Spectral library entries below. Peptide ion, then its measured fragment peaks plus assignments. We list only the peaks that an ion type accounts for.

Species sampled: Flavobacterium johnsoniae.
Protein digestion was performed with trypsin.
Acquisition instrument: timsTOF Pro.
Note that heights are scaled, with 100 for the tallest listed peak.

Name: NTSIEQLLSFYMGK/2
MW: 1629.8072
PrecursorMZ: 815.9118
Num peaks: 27
216.098 9 b2+
258.108 16 int. EQ
275.135 13 a3+
285.116 30 b3-H2O+
330.165 5 int. SIE
335.175 9 y3+
398.201 24 b4-H2O+
399.192 14 b4-NH3+
416.213 16 b4+
498.239 44 y4+
543.785 7 y9++
545.256 36 b5+
608.309 5 y10++
645.304 25 y5+
656.338 8 y11-NH3++
673.315 17 b6+
732.341 100 y6+
758.885 6 y13++
768.399 7 b7-H2O+
769.374 12 b7-NH3+
806.906 14 p-H2O++
845.420 49 y7+
882.453 6 b8-NH3+
958.501 28 y8+
1086.573 28 y9+
1215.604 66 y10+
1415.714 16 y12+
Estimated confidence: high